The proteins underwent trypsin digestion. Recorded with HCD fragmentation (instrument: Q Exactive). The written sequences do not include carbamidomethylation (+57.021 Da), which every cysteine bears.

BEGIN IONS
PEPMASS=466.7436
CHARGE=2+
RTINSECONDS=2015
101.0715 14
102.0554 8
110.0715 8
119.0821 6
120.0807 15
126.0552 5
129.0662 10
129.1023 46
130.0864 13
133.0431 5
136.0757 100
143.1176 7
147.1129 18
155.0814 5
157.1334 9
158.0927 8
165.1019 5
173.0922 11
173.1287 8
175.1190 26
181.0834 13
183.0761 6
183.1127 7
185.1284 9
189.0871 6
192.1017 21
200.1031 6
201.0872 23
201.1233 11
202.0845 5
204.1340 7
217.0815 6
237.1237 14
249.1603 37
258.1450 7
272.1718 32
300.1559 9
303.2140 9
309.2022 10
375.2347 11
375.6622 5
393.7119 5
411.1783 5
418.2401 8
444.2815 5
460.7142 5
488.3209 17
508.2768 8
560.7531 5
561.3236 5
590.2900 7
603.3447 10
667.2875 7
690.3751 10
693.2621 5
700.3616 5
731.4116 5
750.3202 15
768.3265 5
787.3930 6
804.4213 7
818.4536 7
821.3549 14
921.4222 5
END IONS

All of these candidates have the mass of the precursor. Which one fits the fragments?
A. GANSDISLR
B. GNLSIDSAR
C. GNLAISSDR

Answer: A, GANSDISLR. Looking at matched b and y ions, we get 7 for A, 1 for B and 1 for C.

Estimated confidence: very high
Matched peaks:
mz,ion
175.1190,y1
375.2347,y3
488.3209,y4
603.3447,y5
690.3751,y6
804.4213,y7
129.0662,b2
158.0927,y1-NH3
787.3930,y7-NH3
393.7119,y7-H2O 2+
101.0715,a2
Apparently also in the isolation window: YLAEVACGDDRK (3+), giving y1 147.1129, y2 303.2140, y3 418.2401, y5 590.2900, y6 750.3202, y7 821.3549